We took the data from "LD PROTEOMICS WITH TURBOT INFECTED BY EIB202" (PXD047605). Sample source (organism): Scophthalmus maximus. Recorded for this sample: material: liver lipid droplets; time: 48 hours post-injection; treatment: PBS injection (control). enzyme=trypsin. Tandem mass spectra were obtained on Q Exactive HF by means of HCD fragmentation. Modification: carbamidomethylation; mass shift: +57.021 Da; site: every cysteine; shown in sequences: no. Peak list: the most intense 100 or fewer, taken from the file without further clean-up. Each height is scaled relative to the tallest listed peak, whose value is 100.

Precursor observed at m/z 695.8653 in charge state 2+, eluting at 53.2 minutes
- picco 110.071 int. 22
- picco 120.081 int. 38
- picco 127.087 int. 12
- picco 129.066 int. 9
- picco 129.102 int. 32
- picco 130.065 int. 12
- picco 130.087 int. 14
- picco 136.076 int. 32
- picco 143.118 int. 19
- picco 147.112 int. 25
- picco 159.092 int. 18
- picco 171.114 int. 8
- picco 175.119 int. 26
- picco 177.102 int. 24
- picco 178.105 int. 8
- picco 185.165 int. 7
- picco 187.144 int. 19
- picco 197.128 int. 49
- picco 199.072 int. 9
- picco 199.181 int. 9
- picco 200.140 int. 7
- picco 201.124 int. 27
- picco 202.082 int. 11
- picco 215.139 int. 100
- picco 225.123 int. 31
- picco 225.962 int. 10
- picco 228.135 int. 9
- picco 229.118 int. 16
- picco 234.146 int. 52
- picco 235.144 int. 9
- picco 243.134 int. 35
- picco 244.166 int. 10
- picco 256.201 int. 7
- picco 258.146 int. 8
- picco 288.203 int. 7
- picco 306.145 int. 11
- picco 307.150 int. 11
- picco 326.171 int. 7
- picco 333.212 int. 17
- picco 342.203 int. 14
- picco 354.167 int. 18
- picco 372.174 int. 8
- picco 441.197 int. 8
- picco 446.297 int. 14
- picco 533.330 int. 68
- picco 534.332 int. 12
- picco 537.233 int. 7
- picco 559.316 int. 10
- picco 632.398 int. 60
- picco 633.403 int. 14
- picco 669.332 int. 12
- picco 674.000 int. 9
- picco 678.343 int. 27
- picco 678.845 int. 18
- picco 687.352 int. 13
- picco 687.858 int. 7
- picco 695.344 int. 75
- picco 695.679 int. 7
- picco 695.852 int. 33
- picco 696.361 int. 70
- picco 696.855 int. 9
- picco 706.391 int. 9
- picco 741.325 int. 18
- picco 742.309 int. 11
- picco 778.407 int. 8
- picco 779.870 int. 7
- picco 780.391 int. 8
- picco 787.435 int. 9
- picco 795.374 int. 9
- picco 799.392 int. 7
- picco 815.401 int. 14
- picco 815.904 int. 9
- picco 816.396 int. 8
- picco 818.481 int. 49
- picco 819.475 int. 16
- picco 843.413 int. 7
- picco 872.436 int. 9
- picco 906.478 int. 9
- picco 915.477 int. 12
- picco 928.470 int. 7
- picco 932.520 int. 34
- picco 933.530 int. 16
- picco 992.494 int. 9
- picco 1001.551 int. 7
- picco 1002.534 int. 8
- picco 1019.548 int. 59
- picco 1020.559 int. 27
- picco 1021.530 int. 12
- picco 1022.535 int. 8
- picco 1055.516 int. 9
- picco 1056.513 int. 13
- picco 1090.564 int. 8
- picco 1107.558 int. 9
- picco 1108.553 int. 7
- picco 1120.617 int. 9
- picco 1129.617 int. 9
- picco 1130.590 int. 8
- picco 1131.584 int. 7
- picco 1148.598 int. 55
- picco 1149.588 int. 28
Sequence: ELESNWVSLVSK 99%
Modifications: none; Precursor error: +1.5 ppm; Explained intensity: 47%; Bond coverage: 10 of 11; Source protein: Pre-mRNA-splicing factor SPF27 (bcas2, A0A2U9BYG0); Location: 180-191
Fragment assignments:
y1	147.11
y2	234.15
y3	333.21
y4	446.30
y5	533.33
y6	632.40
y7	818.48
y8	932.52
y9	1019.55
y10	1148.60
b2	243.13
b3	372.17
y1-H2O	129.10
y1-NH3	130.09
y9-H2O	1001.55
y9-NH3	1002.53
y10-H2O	1130.59
b2-H2O	225.12
b3-H2O	354.17
b4-H2O	441.20
b6-H2O	741.33
b6-NH3	742.31
a2	215.14
precursor-NH3 2+	687.35
int. SL	201.12
int. SN	202.08
imm W	159.09
y5 iso1	534.33
y6 iso1	633.40
precursor-NH3 2+ iso1	687.86
y8 iso1	933.53
y9 iso1	1020.56
y10-H2O iso1	1131.58